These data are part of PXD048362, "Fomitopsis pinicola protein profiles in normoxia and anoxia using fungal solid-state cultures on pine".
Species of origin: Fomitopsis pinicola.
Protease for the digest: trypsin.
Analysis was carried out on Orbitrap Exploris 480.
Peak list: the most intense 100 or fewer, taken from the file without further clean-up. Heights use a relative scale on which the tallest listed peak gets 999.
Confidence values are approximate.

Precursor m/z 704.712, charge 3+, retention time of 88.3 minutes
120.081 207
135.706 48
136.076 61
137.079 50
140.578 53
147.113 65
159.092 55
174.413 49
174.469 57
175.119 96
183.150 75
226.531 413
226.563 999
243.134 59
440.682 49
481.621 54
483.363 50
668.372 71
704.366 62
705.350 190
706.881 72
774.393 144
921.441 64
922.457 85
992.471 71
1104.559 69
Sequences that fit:
  QILQANPILEAFGNAQTQR - 90%
Calculated mass: 2111.1124 Da | Bonds covered: 5 of 18 | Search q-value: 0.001 | Protein match: Nonmuscle myosin heavy chain b (DAEQUDRAFT_732373, A0A165LNU6) | Residues whose order the peaks leave open: Q1-N6, P7-E10, G13-Q18
Ion assignments:
120.081 imm(F)
175.119 y1+
668.372 b6+
774.393 y7+
921.441 y8+
992.471 y9+